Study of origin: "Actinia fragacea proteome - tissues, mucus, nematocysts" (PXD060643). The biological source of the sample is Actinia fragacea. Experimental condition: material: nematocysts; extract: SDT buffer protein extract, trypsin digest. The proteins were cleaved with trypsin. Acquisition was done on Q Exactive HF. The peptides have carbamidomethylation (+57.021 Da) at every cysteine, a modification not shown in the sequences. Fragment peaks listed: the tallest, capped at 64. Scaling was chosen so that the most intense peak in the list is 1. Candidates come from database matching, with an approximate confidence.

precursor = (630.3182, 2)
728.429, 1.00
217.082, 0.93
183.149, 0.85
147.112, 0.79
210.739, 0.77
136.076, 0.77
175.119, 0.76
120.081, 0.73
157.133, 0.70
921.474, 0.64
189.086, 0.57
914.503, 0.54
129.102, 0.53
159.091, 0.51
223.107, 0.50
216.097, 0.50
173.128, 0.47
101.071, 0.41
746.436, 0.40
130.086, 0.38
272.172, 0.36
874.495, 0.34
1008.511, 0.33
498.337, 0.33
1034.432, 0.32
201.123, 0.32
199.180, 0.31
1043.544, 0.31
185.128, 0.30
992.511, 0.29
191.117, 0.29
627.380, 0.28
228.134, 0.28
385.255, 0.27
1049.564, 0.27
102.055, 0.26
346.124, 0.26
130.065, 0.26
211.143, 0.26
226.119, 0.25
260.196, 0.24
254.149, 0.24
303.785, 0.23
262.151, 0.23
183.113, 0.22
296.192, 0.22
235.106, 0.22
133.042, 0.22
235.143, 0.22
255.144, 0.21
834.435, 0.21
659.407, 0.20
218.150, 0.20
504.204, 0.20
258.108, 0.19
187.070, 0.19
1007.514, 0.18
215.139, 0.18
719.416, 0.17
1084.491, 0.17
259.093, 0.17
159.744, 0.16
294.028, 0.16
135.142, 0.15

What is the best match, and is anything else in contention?
SEEWTEILPR
Match probability: 0.99

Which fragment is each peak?
102.055 is imm(E); 159.091 is imm(W); 175.119 is y1; 189.086 is a2; 217.082 is b2; 255.144 is y2-NH3; 272.172 is y2; 346.124 is b3; 385.255 is y3; 498.337 is y4; 627.380 is y5; 728.429 is y6; 914.503 is y7; 1043.544 is y8

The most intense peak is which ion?
m/z 728.429, ion y6, the last 6 residues (TEILPR), charge 1+.